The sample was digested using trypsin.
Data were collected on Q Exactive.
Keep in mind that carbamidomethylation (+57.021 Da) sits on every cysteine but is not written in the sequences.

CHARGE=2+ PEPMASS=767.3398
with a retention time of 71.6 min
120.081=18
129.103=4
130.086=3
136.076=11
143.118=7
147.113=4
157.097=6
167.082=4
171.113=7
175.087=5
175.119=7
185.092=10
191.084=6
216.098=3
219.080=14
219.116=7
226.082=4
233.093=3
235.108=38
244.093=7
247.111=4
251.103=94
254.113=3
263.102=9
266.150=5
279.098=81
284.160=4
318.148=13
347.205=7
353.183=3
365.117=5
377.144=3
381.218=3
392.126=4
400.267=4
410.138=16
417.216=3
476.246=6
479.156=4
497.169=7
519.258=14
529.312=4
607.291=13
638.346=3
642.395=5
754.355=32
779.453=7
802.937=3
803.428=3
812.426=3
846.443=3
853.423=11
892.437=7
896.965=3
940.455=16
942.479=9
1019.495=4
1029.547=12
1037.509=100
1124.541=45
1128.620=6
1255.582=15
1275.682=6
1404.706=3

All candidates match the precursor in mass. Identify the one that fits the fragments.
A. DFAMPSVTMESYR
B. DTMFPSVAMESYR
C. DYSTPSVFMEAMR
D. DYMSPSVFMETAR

Option: D; peptide: DYMSPSVFMETAR. Matched fragment ions of the b and y series: 2 for A, 1 for B, 3 for C and 14 for D.

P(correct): 99%
Marked peaks: 175.119 is y1, 347.205 is y3, 476.246 is y4, 607.291 is y5, 754.355 is y6, 853.423 is y7, 940.455 is y8, 1037.509 is y9, 519.258 is y9 2+, 1124.541 is y10, 1255.582 is y11, 279.098 is b2, 410.138 is b3, 497.169 is b4, 1019.495 is y9-H2O, 392.126 is b3-H2O, 479.156 is b4-H2O, 251.103 is a2, 157.097 is int SP-CO, 167.082 is int SP-H2O, 185.092 is int SP, 191.084 is int MS-CO, 219.080 is int MS, 266.150 is int PSV-H2O, 284.160 is int PSV, 120.081 is imm. F, 136.076 is imm. Y